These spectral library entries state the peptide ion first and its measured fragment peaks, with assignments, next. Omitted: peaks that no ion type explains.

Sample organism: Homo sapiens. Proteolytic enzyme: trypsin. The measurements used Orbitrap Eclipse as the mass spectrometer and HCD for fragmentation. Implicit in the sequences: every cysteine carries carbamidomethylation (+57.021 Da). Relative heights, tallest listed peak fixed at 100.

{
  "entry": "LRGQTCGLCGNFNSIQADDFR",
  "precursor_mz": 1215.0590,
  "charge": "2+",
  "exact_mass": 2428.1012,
  "ions": {"120.080": [8, "immonium F"], "158.091": [5, "y1-NH3"], "175.118": [18, "y1"], "253.166": [13, "b2-NH3"], "270.192": [4, "b2"], "302.097": [2, "internal-ADD"], "305.160": [8, "y2-NH3"], "322.187": [100, "y2"], "327.216": [3, "b3"], "332.102": [3, "internal-CGN"], "420.194": [3, "y3-NH3"], "437.216": [23, "y3"], "552.249": [4, "y4"], "623.283": [4, "y5"], "716.341": [3, "b6"], "734.321": [3, "y6-NH3"], "751.345": [5, "y6"], "858.461": [5, "a8"], "864.417": [3, "y7"], "886.450": [4, "b8"], "951.449": [4, "y8"], "1046.498": [2, "b9"], "1065.507": [3, "y9"], "1206.034": [4, "prec-H2O²⁺"], "1206.536": [19, "prec-NH3²⁺"], "1383.640": [4, "y12"], "1478.668": [4, "b13"], "1543.648": [4, "y13"], "1678.796": [3, "b15"], "1713.766": [3, "y15"], "1877.896": [3, "b17"], "1992.870": [8, "b18"]}
}
Match confidence: 99%